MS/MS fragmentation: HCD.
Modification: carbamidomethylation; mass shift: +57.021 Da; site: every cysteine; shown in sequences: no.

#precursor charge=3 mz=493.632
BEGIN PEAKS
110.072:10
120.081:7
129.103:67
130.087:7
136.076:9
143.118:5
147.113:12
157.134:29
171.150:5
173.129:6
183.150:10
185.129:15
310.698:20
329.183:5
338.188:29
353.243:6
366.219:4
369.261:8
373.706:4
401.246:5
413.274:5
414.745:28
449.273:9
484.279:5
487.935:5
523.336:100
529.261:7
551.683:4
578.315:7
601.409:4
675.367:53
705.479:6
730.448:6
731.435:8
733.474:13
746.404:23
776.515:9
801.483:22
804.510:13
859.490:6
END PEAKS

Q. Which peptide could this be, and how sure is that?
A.
1. RVLPGPIAPESSKK (secure)

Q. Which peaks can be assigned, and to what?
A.
* 147.113 = y1+
* 449.273 = y4+
* 578.315 = y5+
* 675.367 = y6+
* 338.188 = y6++
* 746.404 = y7+
* 373.706 = y7++
* 859.490 = y8+
* 369.261 = b3+
* 523.336 = b5+
* 310.698 = b6++
* 733.474 = b7+
* 804.510 = b8+
* 129.103 = y1-H2O+
* 130.087 = y1-NH3+
* 329.183 = y6-H2O++
* 705.479 = a7+
* 776.515 = a8+
* 157.134 = internal-IA-CO
* 185.129 = internal-IA
* 529.261 = internal-PESSK

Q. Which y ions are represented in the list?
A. y1, y4, y5, y6, y7 and y8.

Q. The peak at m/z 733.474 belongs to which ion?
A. The peak at m/z 733.474 belongs to b7+, i.e. the first 7 residues (RVLPGPI), charge 1+.

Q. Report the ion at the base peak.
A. The signal at m/z 523.336 is annotated b5+: the first 5 residues (RVLPG), charge 1+.